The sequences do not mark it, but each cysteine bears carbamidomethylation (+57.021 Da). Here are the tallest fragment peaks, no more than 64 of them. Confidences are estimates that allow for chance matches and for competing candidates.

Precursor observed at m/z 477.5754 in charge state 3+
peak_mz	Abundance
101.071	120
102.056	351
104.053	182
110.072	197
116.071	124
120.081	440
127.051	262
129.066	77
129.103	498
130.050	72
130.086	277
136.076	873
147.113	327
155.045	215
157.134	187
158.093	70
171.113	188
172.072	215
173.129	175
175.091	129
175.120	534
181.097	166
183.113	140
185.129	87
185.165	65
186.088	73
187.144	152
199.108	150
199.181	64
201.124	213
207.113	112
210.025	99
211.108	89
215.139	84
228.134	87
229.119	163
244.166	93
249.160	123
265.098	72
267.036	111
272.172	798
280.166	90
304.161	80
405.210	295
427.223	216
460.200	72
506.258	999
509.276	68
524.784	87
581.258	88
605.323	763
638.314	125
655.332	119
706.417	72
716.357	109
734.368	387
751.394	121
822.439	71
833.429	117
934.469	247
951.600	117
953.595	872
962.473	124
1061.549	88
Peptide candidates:
#1 GNPTVEVEVTTER 99%
Molecular formula: C59H99N17O24 | Calculated mass: 1429.7049 Da | Error: -0.4 ppm | Explained intensity: 33% | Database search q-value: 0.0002 | Protein: phosphopyruvate hydratase (Tb10.70.4740, Q38BV6) | Neutral mass: 1429.704 Da | Residues the ladder does not order: G1-N2, P3-T4
Fragment assignments: y4 at 506.26, y5 at 605.32, y1 at 175.12, y6 at 734.37, immonium E at 102.06, y3 at 405.21, b2 at 172.07, b2-NH3 at 155.05, y8 at 962.47, internal PTVEVE at 655.33, y7 at 833.43, y6-H2O at 716.36, b6-NH3 at 581.26, y9 at 1061.55, y2 at 304.16, y1-NH3 at 158.09

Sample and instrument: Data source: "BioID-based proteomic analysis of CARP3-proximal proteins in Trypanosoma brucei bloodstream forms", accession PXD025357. Sample: Trypanosoma brucei. Sample conditions: material: cells; time: bloodstream form. The peptides result from digestion with trypsin. Spectra from Q Exactive. The peak lists were processed by MaxQuant, which moves fragments of known charge to their 1+ m/z.